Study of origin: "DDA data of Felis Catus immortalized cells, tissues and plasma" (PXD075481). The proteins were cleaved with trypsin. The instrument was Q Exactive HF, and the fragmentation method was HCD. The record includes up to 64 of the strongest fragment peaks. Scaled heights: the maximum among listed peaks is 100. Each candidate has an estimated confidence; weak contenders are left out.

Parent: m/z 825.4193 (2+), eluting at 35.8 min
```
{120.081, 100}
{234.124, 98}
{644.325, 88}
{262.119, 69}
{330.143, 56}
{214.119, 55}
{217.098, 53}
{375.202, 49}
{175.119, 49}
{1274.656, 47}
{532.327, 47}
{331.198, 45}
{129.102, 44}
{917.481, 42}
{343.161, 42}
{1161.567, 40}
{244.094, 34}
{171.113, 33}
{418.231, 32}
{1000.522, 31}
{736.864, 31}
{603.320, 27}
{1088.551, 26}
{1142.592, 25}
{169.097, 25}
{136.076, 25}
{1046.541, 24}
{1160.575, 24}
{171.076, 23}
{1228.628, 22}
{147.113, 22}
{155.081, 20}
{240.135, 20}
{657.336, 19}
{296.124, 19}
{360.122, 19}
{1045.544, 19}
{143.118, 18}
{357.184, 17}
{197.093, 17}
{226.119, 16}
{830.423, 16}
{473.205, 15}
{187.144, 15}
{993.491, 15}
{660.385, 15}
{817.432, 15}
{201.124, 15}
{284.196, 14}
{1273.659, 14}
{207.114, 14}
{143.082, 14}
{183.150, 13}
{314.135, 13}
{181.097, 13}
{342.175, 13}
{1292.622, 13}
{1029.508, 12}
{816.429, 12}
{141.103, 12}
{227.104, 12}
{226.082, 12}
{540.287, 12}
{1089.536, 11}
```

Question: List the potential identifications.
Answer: IPM(ox)DIM(ox)EQQPFLR [99%]

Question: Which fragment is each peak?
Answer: 120.081 is immonium F, 175.119 is y1+, 183.150 is a2+, 473.205 is b4+, 532.327 is y4+, 660.385 is y5+, 917.481 is y7+, 1000.522 is y8-CH4SO+, 1160.575 is y9-NH3+, 1228.628 is y10-CH4SO+, 1292.622 is y10+
Likely co-fragmented peptide: NFILDQTNVSAAAQR (2+, m/z 824.42): 262.119 is b2+, 375.202 is b3+, 603.320 is y6+, 816.429 is y8+, 1045.544 is y10+